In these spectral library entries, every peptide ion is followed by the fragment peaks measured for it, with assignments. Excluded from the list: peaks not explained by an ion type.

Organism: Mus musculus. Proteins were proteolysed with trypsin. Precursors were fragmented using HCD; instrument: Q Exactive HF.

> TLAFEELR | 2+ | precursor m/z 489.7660
[102.055] 8 [imm(E)]
[120.081] 25 [imm(F)]
[175.119] 12 [y1]
[187.144] 100 [a2]
[197.129] 5 [b2-H2O]
[215.139] 31 [b2]
[286.176] 6 [b3]
[288.203] 14 [y2]
[417.246] 5 [y3]
[546.288] 11 [y4]
[693.357] 25 [y5]
[764.394] 79 [y6]
Estimated probability: 99%

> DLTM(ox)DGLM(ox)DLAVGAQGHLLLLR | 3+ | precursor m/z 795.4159
[101.071] 14 [imm(Q)]
[175.119] 38 [y1]
[201.124] 90 [a2]
[229.119] 51 [b2]
[249.090] 17 [internal TM(ox)]
[263.070] 24 [internal M(ox)D]
[286.140] 12 [internal DGL]
[288.203] 20 [y2]
[312.156] 32 [b3-H2O]
[330.166] 21 [b3]
[364.117] 19 [internal TM(ox)D]
[376.154] 13 [internal LM(ox)D]
[401.287] 18 [y3]
[514.372] 22 [y4]
[539.330] 29 [y10++]
[588.864] 23 [y11++]
[624.383] 20 [y12++]
[627.456] 19 [y5]
[680.927] 14 [y13++]
[738.439] 13 [y14++]
[764.514] 15 [y6]
[811.957] 18 [y15++]
[821.536] 38 [y7]
[949.595] 28 [y8]
[954.529] 14 [y18++]
[1020.634] 18 [y9]
[1077.654] 100 [y10]
[1176.722] 42 [y11]
[1247.760] 30 [y12]
Estimated probability: 99%

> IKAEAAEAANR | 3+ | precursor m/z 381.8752
[102.055] 48 [imm(E)]
[115.087] 11 [internal AA-CO]
[143.082] 10 [internal AA]
[173.093] 11 [internal AE-CO]
[175.119] 30 [y1]
[183.077] 7 [internal AE-H2O]
[201.087] 15 [internal AE]
[272.122] 7 [internal AEA]
[272.138] 16 [y2-NH3]
[289.162] 33 [y2]
[360.199] 69 [y3]
[400.220] 9 [internal KAEA]
[414.210] 9 [y4-NH3]
[431.237] 100 [y4]
[495.292] 6 [b5-H2O]
[513.304] 22 [b5]
[542.269] 33 [y5-H2O]
[560.280] 44 [y5]
[584.342] 11 [b6]
[631.318] 8 [y6]
[713.381] 11 [b7]
Estimated probability: 98%